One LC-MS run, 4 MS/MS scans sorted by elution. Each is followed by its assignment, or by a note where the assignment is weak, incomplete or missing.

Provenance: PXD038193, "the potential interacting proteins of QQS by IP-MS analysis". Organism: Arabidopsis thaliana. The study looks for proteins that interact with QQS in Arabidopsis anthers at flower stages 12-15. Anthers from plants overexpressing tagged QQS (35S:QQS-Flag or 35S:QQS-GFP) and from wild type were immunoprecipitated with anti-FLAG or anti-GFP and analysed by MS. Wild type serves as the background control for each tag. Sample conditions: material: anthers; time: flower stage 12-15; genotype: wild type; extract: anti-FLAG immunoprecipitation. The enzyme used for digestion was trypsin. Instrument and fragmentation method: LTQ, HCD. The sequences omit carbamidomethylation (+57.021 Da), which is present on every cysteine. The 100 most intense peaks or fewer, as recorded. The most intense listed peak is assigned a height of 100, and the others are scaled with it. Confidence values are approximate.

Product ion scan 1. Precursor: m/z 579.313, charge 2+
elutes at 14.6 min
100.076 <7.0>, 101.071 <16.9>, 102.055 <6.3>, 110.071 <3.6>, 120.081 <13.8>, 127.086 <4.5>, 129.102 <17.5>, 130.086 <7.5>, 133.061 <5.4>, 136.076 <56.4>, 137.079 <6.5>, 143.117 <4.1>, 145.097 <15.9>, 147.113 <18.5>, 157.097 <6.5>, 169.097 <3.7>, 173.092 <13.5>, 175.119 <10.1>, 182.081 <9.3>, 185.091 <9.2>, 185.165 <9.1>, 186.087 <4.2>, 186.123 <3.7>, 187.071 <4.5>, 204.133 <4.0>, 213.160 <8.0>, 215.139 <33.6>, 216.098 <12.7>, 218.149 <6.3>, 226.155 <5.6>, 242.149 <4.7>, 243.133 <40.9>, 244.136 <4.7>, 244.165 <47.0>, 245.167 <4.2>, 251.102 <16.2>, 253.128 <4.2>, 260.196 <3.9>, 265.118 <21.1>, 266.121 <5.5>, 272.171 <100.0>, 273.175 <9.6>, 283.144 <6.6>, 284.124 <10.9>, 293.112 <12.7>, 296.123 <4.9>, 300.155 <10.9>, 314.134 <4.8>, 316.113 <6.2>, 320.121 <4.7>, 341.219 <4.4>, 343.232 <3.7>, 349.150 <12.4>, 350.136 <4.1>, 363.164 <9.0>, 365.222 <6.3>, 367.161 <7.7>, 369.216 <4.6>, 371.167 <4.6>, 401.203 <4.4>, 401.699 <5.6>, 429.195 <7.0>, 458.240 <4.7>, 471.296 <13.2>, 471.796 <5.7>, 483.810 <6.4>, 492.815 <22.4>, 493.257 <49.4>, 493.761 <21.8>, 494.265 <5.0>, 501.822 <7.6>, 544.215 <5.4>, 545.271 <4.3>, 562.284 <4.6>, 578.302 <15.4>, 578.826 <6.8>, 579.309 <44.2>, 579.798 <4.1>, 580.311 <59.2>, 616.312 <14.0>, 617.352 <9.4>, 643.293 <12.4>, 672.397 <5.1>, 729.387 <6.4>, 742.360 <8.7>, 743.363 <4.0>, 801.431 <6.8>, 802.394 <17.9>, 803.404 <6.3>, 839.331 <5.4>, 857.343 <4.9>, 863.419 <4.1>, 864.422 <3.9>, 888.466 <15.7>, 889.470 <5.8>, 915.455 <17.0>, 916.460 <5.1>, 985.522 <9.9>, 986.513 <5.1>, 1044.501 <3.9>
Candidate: ATPSETEVVPK
ID confidence: 80%
Peak labels: 147.113 y(1), 244.165 y(2), 343.232 y(3), 672.397 y(6), 801.431 y(7), 888.466 y(8), 985.522 y(9), 493.257 y(9)++, 173.092 b(2), 129.102 y(1)-H2O, 130.086 y(1)-NH3, 226.155 y(2)-H2O, 145.097 a(2), 242.149 a(3), 579.309 precursor++, 102.055 immonium E, 245.167 y(2) 13C, 493.761 y(9)++ 13C, 494.265 y(9)++ 13C2, 889.470 y(8) 13C

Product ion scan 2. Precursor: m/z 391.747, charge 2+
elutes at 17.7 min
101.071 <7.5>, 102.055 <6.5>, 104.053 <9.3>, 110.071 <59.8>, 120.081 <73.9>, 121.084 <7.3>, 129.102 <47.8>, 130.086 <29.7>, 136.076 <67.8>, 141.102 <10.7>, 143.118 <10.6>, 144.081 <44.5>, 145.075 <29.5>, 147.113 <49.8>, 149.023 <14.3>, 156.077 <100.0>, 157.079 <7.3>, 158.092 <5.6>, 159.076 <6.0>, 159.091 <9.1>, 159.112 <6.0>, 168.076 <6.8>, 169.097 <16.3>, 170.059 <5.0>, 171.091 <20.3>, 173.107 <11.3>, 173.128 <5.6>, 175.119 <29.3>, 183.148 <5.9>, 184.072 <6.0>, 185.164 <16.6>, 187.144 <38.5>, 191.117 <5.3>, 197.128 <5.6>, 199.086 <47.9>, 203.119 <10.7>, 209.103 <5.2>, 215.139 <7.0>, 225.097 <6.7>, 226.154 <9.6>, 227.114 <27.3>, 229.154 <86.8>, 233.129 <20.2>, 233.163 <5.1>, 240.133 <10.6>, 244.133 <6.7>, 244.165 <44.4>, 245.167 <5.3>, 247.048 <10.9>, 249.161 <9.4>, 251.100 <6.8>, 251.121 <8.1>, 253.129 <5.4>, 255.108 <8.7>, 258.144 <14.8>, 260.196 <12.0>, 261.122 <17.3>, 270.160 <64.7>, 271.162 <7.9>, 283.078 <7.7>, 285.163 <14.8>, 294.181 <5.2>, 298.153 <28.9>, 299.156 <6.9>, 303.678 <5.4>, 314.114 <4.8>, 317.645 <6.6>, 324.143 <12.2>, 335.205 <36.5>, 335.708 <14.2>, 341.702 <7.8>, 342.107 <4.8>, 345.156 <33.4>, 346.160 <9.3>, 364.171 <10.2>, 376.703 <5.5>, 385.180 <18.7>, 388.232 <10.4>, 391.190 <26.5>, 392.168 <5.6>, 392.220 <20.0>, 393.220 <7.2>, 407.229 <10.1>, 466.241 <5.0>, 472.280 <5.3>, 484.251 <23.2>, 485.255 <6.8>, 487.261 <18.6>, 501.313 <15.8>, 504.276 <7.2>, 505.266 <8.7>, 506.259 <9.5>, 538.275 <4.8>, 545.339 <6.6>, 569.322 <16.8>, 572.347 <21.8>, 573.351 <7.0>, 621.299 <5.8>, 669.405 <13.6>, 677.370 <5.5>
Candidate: IPAIVNR
ID confidence: 65%
Next best: LPAPKTR - 15%
Peak labels (best match): 175.119 y(1), 388.232 y(3), 501.313 y(4), 572.347 y(5), 669.405 y(6), 335.205 y(6)++, 158.092 y(1)-NH3, 183.148 a(2), 335.708 y(6)++ 13C, 573.351 y(5) 13C

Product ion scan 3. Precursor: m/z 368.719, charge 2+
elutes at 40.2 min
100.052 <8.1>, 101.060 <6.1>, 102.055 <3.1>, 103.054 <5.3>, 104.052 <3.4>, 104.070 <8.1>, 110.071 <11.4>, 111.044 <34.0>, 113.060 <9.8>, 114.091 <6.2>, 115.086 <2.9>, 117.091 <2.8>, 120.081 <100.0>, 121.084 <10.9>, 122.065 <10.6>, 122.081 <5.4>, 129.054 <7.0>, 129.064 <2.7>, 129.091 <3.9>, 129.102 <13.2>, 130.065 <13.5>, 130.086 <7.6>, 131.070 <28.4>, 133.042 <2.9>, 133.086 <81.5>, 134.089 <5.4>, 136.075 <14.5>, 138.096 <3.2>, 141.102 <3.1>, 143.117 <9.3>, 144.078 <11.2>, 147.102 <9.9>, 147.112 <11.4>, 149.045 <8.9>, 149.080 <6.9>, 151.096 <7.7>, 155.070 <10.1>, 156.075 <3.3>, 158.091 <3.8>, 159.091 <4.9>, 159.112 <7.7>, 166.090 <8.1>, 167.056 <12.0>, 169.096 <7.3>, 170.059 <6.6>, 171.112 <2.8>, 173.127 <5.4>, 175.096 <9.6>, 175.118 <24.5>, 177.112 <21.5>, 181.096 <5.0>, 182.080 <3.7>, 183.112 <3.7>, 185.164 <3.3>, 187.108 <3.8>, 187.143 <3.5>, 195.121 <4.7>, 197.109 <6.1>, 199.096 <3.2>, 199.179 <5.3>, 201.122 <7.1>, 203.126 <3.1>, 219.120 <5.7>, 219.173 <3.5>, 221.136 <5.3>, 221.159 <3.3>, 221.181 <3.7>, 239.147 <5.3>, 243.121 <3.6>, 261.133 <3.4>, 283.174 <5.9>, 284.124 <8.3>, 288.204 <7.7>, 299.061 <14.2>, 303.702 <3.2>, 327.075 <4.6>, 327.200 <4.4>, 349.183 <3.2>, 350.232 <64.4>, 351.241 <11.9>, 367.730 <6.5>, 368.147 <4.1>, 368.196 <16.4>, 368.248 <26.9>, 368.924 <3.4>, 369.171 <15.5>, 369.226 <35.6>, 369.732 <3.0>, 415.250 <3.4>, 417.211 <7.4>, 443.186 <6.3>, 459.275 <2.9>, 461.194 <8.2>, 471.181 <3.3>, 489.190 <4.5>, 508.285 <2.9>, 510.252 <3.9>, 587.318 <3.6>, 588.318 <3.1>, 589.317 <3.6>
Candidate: no confident match

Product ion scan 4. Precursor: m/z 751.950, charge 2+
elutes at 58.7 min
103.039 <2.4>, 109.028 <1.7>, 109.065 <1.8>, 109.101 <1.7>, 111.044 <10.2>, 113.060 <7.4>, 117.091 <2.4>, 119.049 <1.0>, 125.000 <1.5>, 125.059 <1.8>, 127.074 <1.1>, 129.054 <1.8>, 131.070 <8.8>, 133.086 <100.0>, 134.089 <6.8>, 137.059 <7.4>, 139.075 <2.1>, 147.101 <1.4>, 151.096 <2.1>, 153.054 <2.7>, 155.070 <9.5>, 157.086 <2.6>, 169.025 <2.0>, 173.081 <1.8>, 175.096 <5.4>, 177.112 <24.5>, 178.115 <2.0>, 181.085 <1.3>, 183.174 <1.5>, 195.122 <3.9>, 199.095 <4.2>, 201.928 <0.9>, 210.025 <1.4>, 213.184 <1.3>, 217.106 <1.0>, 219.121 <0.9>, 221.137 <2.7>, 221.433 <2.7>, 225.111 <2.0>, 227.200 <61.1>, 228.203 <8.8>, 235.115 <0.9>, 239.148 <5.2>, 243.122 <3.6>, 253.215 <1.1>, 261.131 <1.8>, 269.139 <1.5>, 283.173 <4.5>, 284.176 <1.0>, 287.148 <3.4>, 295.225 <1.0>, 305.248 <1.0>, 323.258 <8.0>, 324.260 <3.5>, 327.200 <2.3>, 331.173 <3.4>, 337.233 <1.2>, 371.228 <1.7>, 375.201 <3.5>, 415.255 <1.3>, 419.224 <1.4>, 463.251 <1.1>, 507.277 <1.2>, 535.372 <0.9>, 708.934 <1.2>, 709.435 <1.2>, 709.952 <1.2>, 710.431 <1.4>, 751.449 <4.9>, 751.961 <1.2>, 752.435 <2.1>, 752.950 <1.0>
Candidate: no reliable match